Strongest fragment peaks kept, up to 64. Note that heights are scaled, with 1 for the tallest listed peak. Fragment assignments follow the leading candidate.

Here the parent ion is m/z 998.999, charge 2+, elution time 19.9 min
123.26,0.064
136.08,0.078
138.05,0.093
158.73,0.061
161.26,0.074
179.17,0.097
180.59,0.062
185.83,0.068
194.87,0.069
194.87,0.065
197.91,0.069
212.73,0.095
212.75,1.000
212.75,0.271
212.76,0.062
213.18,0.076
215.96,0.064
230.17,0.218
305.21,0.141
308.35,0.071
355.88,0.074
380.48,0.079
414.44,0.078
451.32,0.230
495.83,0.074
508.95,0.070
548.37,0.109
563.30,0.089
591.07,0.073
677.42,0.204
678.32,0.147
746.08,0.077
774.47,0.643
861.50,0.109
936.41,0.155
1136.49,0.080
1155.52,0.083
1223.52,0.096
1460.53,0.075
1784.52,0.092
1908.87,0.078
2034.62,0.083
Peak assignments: y1 451.32, y3 677.42, y4 774.47, y5 861.50, b2 563.30, b3 678.32, b5 936.41, b7 1136.49, b8 1223.52, cleaved tag 305.21
First choice: [TMTpro]-EEDEEAESPPEK[TMTpro]
P(correct): 99%
PTMs: a TMTpro tag on the N-terminus and a TMTpro tag on K12
Elemental formula: C72[13C]14H135N15[15N]4O34
Precursor neutral mass: 1995.983 Da

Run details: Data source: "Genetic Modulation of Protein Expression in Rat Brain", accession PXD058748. Taxonomy: Rattus norvegicus. Digestion of the proteins employed trypsin. Recorded with HCD fragmentation (instrument: Orbitrap Fusion).